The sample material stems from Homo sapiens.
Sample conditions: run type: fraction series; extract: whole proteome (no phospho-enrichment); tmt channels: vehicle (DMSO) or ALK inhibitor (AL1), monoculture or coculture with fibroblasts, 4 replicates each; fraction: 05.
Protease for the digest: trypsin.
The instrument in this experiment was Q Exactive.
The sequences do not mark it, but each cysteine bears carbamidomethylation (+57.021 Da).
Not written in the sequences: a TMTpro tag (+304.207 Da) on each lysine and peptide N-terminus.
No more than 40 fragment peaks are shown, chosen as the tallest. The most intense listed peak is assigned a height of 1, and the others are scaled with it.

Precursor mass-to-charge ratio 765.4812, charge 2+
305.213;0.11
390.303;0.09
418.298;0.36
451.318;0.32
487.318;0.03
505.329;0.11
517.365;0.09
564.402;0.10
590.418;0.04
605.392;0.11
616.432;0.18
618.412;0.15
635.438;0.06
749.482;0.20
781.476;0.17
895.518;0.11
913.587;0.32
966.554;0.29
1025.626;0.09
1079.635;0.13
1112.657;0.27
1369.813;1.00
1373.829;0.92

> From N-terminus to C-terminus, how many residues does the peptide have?
8 residues in total.

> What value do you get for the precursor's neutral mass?
Neutral mass: 1528.948 Da; formula: (m/z − 1.00728) × 2.

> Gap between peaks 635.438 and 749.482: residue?
The gap is 114.044, which matches asparagine (N), residue mass 114.043.

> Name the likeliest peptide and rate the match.
LSIYNALK
Estimated confidence: confident
Next best: none in contention

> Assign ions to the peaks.
451.318 y1 +K, 564.402 y2 +L, 635.438 y3 +A, 749.482 y4 +N, 1025.626 y6 +IY, 1112.657 y7 +S, 418.298 b1 +L, 505.329 b2 +S, 618.412 b3 +I, 781.476 b4 +Y, 895.518 b5 +N, 966.554 b6 +A, 1079.635 b7 +L, 487.318 b2-H2O, 390.303 a1, 590.418 a3, 305.213 cleaved tag

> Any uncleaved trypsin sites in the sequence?
None were missed.

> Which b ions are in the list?
b1, b2, b3, b4, b5, b6 and b7.

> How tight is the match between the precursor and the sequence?
Error +0.3 ppm vs. calculated m/z 765.4810.